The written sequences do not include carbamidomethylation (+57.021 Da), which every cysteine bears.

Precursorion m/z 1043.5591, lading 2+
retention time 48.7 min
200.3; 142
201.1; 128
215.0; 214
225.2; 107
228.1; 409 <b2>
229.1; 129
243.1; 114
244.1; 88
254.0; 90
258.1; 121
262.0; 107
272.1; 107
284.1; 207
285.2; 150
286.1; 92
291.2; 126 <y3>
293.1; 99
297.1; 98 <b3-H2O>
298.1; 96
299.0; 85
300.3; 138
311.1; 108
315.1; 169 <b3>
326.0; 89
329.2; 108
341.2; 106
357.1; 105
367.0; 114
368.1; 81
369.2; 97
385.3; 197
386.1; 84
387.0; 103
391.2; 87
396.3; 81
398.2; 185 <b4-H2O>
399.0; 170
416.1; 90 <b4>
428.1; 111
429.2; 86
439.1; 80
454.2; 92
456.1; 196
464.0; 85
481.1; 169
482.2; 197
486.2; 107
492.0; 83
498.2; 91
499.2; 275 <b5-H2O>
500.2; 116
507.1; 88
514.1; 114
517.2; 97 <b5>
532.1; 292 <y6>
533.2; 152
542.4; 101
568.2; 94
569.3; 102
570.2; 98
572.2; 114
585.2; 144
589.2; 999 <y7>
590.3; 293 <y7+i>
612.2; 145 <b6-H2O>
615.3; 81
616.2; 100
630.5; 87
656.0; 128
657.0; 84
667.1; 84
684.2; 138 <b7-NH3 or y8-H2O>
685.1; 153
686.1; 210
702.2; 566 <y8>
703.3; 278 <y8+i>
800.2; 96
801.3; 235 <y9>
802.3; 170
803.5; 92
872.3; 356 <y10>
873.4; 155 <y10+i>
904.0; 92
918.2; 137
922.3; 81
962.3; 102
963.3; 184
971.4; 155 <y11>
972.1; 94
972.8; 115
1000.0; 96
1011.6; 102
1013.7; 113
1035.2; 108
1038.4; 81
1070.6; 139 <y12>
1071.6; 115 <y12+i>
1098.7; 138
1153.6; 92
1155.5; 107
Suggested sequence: NISTTIAEGEVVAVIGPSGSGK
Estimated probability: 0.99
Formula: C89H152N24O33 | Precursor error: +4.0 ppm | Share of listed intensity explained: 37% | Cleavages seen: 12 of 21 | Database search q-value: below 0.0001 | From protein: Arginine transport ATP-binding protein ArtM (artM, P54537) | Protein's organism: Bacillus subtilis | Observed mass: 2085.104 Da | Stretches of unproven order: N1-I2, I6-E10, P17-G19, S20-K22

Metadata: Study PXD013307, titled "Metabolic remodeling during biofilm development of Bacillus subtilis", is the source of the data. Sampled organism(s): Bacillus subtilis subsp. subtilis NCIB 3610 = ATCC 6051 = DSM 10. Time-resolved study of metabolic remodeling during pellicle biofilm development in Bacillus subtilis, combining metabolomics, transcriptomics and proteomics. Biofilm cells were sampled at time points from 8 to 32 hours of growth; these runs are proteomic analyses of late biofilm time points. Experimental condition: strain: NCIB 3610; material: pellicle biofilm cells; time: 32 h. Digest: trypsin. Peptide fragmentation: HCD. MS2 resolution: low (0.5 m/z tolerance).